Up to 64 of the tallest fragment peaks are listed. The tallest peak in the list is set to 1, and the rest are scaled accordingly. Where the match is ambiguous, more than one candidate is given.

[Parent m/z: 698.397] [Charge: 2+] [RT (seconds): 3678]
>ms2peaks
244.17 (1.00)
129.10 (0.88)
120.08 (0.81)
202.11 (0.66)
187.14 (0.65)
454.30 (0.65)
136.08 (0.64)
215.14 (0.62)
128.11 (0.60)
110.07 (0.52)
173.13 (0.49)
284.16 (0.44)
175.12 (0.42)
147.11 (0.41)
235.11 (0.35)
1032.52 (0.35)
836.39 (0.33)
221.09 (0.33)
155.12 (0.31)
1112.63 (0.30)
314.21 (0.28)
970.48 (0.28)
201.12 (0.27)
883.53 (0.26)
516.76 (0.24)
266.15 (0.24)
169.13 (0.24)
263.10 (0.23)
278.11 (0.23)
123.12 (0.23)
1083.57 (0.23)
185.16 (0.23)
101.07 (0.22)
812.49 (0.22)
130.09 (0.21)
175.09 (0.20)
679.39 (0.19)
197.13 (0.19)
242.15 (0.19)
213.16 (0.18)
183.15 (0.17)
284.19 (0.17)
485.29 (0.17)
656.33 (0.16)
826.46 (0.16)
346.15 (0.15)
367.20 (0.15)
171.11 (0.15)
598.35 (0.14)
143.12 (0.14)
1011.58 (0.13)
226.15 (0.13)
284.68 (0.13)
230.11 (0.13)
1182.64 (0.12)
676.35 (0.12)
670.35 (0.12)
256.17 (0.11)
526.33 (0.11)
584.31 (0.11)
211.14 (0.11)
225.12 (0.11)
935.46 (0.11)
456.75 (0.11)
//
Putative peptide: [Acetyl]-LQTQASATVPIPK
ID confidence: very likely, 85%
Alternative assignments: none of these (long shot, 15%)
Modifications: acetylation on the N-terminus; Chemical formula: C62H106N16O20; Calculated monoisotopic mass: 1394.7769 Da; Backbone bonds with an ion: 7 of 12; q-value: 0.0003; From protein: Vigilin (Hdlbp, Q8VDJ3); Residues: 147-159; Neutral mass: 1394.779 Da; Residues the ladder does not order: L1-Q2, S6-V9, P10-I11
Fragment ions:
ion	m/z
y1	147.11
y2	244.17
y4	454.30
y8	812.49
y9	883.53
y10	1011.58
y11	1112.63
b2	284.16
b5	584.31
y1-18	129.10
y1-17	130.09
y2-18	226.15
b2-18	266.15
b3-18	367.20
a1	128.11
a2	256.17
int ASA	230.11
immonium Q	101.07

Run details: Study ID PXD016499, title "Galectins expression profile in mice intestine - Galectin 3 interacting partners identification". Species of origin: Mus musculus. The sample: strain: C57BL/6; material: jejunum enterocytes. Proteolysis: trypsin. Precursor fragmentation: HCD.